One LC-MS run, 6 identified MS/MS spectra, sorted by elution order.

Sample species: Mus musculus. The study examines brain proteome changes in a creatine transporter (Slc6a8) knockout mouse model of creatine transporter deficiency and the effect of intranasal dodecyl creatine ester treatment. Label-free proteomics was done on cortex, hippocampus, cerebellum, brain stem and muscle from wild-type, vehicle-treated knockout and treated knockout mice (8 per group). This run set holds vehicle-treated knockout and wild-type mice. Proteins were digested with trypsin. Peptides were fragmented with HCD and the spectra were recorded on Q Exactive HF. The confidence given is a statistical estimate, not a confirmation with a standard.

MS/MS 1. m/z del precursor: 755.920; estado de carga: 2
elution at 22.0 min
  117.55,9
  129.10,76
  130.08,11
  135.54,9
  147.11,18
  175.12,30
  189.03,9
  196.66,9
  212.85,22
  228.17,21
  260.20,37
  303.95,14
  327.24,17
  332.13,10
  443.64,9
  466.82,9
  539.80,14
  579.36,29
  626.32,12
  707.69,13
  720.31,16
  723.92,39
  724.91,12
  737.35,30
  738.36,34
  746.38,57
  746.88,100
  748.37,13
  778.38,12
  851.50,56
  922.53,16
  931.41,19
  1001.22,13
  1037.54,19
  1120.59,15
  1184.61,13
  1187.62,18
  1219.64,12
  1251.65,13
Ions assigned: 129.10 (y1-18); 130.08 (y1-17); 147.11 (y1); 228.17 (b2); 260.20 (y2); 327.24 (b3); 626.32 (b12(2+)); 723.92 (precursor-64(2+)); 851.50 (y8); 922.53 (y9); 1184.61 (y11); 1251.65 (b12)
Interpretation: VKVM[Oxidation]DAPGPPKDLK [highly likely]
Formula: C67H115N17O20S; Intensity explained: 37%

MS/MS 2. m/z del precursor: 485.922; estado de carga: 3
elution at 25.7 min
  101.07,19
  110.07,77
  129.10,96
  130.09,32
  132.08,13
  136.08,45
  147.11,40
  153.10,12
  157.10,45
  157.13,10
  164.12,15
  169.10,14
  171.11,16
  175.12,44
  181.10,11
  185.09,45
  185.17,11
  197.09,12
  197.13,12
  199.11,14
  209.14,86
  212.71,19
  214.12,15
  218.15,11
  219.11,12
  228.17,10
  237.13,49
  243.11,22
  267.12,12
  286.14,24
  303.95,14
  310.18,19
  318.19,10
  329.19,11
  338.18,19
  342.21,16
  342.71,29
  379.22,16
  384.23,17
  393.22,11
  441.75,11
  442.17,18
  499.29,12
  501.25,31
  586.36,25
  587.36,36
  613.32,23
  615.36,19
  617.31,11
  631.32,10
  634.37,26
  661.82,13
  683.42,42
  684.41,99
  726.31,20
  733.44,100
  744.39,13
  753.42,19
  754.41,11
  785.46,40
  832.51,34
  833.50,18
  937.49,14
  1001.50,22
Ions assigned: 101.07 (Q immonium); 129.10 (y1-18); 130.09 (y1-17); 136.08 (Y immonium); 147.11 (y1); 197.09 (b2-17); 214.12 (b2); 310.18 (y2); 501.25 (y8(2+)); 753.42 (y6); 937.49 (y8-64); 1001.50 (y8)
Interpretation: VNQITM[Oxidation]SDKLYK [highly likely]
Formula: C63H106N16O21S; Intensity explained: 22%

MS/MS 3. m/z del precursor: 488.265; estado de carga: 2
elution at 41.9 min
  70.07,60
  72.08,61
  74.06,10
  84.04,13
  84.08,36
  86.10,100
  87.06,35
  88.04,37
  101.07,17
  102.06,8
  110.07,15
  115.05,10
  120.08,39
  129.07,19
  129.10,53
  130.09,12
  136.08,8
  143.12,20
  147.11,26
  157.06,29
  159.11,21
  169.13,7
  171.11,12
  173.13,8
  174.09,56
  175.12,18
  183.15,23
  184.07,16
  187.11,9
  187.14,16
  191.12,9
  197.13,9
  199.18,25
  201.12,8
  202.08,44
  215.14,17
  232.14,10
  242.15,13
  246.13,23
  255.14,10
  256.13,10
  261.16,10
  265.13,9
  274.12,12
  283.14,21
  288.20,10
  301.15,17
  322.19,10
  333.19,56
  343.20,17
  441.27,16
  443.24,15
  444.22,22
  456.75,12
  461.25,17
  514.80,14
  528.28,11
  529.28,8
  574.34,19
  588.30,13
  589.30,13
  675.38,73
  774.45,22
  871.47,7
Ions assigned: 72.08 (V immonium); 74.06 (T immonium); 84.04 (Q-17 immonium); 84.08 (K-17 immonium); 86.10 (L/I immonium); 87.06 (a1); 101.07 (Q immonium); 129.10 (y1-18); 130.09 (y1-17); 147.11 (y1); 159.11 (SV-28 internal); 173.13 (VT-28 internal); 174.09 (a2); 184.07 (b2-18); 187.11 (SV internal); 187.14 (TL-28 internal); 197.13 (TL-18 internal); 201.12 (VT internal); 202.08 (b2); 215.14 (TL internal); 242.15 (LQ internal); 283.14 (b3-18); 301.15 (b3); 333.19 (y2); 343.20 (TLQ internal); 443.24 (y3-18); 444.22 (y3-17); 461.25 (y3); 529.28 (TLQW internal); 574.34 (y4); 675.38 (y5); 774.45 (y6)
Interpretation: NSVTLQWK [almost certain]
Formula: C44H70N12O13; Intensity explained: 62%

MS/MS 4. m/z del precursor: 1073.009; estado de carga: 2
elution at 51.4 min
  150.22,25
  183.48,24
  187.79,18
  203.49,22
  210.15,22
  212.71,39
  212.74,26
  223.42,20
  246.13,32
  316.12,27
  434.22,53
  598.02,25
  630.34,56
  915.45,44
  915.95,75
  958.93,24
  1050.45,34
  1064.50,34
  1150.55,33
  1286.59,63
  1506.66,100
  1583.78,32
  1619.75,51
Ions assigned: 316.12 (b4); 434.22 (y4); 630.34 (y6); 915.45 (y16(2+)); 915.95 (y16(2+) M+1); 1050.45 (y9); 1064.50 (precursor-17(2+)); 1286.59 (y11); 1506.66 (y13); 1619.75 (y14)
Interpretation: NGGSPIIGYHVEMC[Carbamidomethyl]PVGTEK [highly likely]
Formula: C92H145N25O30S2; Intensity explained: 61%

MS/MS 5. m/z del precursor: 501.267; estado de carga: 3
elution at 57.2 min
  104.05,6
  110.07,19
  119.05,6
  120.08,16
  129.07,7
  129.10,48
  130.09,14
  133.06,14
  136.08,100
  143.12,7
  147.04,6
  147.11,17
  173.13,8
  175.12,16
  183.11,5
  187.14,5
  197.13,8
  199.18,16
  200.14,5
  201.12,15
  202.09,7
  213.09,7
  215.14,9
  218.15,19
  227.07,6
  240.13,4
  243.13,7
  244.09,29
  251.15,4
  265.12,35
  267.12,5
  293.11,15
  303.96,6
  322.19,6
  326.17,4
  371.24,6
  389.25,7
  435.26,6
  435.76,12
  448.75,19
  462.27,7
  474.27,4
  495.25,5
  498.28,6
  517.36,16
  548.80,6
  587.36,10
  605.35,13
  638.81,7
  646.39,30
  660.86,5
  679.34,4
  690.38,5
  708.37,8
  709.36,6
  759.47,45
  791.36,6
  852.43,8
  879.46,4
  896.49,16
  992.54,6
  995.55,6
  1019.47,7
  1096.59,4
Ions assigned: 110.07 (H immonium); 129.10 (y1-18); 130.09 (y1-17); 136.08 (Y immonium); 147.11 (y1); 187.14 (LT-28 internal); 197.13 (LT-18 internal); 200.14 (y2-18); 201.12 (y2-17); 215.14 (LT internal); 218.15 (y2); 243.13 (EL internal); 251.15 (HL internal); 265.12 (a2); 293.11 (b2); 448.75 (y8(2+)); 498.28 (y9(2+)); 548.80 (y10(2+)); 605.35 (y11(2+)); 660.86 (y12-18(2+)); 879.46 (y8-17); 896.49 (y8); 995.55 (y9); 1096.59 (y10)
Interpretation: YELTVHLEGLEAK [almost certain]
Formula: C68H108N16O22; Intensity explained: 51%

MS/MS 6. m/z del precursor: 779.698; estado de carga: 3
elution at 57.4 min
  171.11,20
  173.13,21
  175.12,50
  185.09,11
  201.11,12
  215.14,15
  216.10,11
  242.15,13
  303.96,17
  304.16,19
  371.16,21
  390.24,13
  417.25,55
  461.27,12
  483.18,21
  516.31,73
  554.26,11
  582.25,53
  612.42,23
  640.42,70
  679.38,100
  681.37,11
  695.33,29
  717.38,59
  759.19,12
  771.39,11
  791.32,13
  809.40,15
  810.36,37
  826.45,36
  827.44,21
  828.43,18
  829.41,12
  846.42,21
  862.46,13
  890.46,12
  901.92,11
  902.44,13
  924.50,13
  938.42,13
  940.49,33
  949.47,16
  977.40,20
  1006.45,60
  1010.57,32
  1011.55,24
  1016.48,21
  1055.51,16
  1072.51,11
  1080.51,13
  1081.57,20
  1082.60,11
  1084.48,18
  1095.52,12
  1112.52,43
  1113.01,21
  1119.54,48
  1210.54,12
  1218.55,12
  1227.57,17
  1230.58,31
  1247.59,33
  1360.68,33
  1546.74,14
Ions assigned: 171.11 (b2); 390.24 (y3); 717.38 (y6); 791.32 (b8); 809.40 (y13(2+)); 846.42 (y7); 977.40 (b9); 1006.45 (y8); 1119.54 (y9); 1218.55 (b11); 1247.59 (y10); 1360.68 (y11)
Interpretation: IGGSEEM[Oxidation]AWLQIC[Carbamidomethyl]EPTEKDK [almost certain]
Formula: C99H157N25O36S2; Intensity explained: 22%